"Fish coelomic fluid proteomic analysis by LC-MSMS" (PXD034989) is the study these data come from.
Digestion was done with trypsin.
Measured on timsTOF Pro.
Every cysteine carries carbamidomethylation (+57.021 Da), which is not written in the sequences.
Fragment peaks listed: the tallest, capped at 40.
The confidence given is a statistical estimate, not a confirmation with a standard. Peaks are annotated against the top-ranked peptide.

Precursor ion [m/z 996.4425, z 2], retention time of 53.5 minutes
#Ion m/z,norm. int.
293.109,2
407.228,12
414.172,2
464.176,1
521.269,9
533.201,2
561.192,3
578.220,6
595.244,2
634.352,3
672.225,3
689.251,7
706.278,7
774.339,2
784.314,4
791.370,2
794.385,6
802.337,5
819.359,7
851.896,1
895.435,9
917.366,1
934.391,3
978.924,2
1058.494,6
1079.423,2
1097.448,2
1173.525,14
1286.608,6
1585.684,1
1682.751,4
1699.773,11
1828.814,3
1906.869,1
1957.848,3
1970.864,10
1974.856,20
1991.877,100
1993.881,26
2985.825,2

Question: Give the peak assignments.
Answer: 407.228 -> y3 +PYK | 521.269 -> y4 +N | 634.352 -> y5 +I | 794.385 -> y6 +C | 895.435 -> y7 +T | 1058.494 -> y8 +Y | 1173.525 -> y9 +D | 1286.608 -> y10 +I | 1699.773 -> y14 | 1828.814 -> y15 +E | 293.109 -> b2 +YE | 464.176 -> b4 +NG | 578.220 -> b5 +N | 706.278 -> b6 +Q | 819.359 -> b7 +I | 934.391 -> b8 +D | 1097.448 -> b9 +Y | 1682.751 -> y14-NH3 | 561.192 -> b5-NH3 | 689.251 -> b6-NH3 | 802.337 -> b7-NH3 | 917.366 -> b8-NH3 | 791.370 -> a7 | 1991.877 -> p | 414.172 -> internal NGNQ

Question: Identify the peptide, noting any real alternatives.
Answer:
  YENGNQIDYTCINPYK (prob. 0.99)

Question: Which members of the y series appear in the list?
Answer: y3, y4, y5, y6, y7, y8, y9, y10, y14 and y15.

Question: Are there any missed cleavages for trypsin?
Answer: No missed cleavages.

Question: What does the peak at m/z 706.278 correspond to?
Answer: It is b6 at m/z 706.278: the first 6 residues (YENGNQ), charge 1+.